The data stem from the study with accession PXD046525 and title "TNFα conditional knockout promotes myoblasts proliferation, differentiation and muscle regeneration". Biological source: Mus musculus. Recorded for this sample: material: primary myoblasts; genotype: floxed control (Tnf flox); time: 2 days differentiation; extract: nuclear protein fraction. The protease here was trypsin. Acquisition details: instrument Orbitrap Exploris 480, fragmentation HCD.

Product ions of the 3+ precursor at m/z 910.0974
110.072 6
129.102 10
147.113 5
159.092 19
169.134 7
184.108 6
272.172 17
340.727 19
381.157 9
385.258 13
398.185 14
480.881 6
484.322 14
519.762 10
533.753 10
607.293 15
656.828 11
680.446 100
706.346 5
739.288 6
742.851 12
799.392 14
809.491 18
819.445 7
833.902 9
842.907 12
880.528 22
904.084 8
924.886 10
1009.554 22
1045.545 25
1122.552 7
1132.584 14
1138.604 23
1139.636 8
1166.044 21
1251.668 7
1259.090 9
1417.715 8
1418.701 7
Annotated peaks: y2 +PR (272.172); y3 +I (385.258); y4 +V (484.322); y6 +PV (680.446); y6++ (340.727); y7 +E (809.491); y8 +A (880.528); y9 +E (1009.554); y10 +E (1138.604); y20++ (1122.552); y21++ +S (1166.044); y22++ +W (1259.090); b3 +NPW (398.185); b13++ (739.288); b16++ +LEE (924.886); b3-NH3 (381.157); a2 (184.108); parent-H2O+++ (904.084); imm(W) (159.092)
Putative IDs:
1. NPWSDDESKSESDLEEAEPVVIPR [99%]
PTMs: none; Calculated mass: 2727.2511 Da; Error: +7.0 ppm; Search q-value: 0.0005; Residues whose order the peaks leave open: N1-P2, D5-D13, P19-V20, P23-R24